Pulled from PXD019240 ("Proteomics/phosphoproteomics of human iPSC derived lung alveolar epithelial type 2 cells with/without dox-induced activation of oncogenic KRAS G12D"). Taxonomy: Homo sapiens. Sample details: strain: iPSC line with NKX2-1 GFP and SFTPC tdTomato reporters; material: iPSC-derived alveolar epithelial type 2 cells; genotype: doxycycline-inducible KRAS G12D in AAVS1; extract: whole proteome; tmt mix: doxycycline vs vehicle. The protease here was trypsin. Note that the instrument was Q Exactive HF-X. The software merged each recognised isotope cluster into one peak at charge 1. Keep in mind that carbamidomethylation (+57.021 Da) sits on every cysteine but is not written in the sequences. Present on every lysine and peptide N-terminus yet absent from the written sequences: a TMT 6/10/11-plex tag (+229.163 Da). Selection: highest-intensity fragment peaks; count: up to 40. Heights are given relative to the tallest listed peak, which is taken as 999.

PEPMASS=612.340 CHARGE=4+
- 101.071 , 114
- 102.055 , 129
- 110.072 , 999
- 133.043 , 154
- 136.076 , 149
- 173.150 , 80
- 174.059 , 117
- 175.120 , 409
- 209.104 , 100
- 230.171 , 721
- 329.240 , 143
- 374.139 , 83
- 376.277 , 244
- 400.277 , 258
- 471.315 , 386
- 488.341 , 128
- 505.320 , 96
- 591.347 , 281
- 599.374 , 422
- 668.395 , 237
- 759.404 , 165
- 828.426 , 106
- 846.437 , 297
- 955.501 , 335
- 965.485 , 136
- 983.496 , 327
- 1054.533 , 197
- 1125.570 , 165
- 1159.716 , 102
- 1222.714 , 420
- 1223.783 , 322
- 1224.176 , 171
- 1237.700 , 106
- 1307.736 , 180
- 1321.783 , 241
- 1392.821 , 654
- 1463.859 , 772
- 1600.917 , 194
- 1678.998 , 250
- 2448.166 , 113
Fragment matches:
* 175.12 = y1
* 1222.71 = y8
* 1321.78 = y9
* 1392.82 = y10
* 1463.86 = y11
* 1600.92 = y12
* 329.24 = b1
* 400.28 = b2
* 471.32 = b3
* 599.37 = b4
* 759.40 = b5
* 846.44 = b6
* 983.50 = b7
* 1054.53 = b8
* 1125.57 = b9
* 828.43 = b6-H2O
* 965.49 = b7-H2O
* 955.50 = a7
* 209.10 = internal HA
* 101.07 = imm Q
* 110.07 = imm H
* 133.04 = imm C(cam)
* 136.08 = imm Y
* 230.17 = tag ion
Rank 1: VAAQCSHAAVSAYKQIQR (confidence 99%)
Mods: only the fixed ones; Chemical formula: C100[13C]8H178N30[15N]2O30S; Calculated monoisotopic mass: 2445.3316 Da; Explained intensity: 75%; Bonds covered: 11 of 17; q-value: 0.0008; Organism: Homo sapiens; Stretches of unproven order: S11-Q17